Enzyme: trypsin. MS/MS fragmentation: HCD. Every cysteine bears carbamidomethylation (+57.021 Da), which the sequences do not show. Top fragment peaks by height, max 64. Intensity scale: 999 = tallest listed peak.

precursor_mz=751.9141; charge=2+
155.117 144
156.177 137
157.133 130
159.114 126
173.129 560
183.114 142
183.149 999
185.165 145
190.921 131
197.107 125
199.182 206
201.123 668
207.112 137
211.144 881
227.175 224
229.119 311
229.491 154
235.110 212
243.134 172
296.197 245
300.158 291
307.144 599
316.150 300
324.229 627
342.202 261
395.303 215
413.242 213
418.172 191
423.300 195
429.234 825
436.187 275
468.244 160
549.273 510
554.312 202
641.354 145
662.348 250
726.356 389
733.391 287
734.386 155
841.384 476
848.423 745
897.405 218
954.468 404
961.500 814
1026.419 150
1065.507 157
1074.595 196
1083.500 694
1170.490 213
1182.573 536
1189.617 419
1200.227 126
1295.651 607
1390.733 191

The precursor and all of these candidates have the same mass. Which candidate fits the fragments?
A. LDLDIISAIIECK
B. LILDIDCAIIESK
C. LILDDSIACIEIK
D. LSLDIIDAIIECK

D, namely LSLDIIDAIIECK.

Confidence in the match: 99%
Ions assigned: 307.14 y2, 436.19 y3, 549.27 y4, 662.35 y5, 733.39 y6, 848.42 y7, 961.50 y8, 1074.60 y9, 1189.62 y10, 201.12 b2, 429.23 b4, 418.17 y3-H2O, 183.11 b2-H2O, 296.20 b3-H2O, 173.13 a2, 300.16 internal IDA, 316.15 internal SLD, 342.20 internal LDI, 413.24 internal IIDA